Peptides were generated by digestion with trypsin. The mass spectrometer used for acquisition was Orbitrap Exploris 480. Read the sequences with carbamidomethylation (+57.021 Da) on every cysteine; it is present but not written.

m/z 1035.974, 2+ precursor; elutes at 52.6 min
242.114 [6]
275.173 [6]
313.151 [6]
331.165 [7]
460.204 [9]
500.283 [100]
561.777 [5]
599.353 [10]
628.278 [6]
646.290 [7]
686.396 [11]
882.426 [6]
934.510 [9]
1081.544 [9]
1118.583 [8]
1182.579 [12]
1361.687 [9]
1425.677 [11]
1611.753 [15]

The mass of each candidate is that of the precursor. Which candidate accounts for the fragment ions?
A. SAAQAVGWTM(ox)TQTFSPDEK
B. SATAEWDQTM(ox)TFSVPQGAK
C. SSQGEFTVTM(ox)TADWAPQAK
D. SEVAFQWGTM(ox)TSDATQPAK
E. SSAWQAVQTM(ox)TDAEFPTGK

B
Matches among the b and y ions: 0 for A, 12 for B, 0 for C, 0 for D and 0 for E.

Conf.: 0.99
Labelled peaks: b3-H2O 242.114; y3 275.173; b4-H2O 313.151; b4 331.165; b5 460.204; y5 500.283; y6 599.353; b6-H2O 628.278; b6 646.290; y7 686.396; y9 934.510; y10 1081.544; y11-CH4SO 1118.583; y11 1182.579; y13 1425.677; y14 1611.753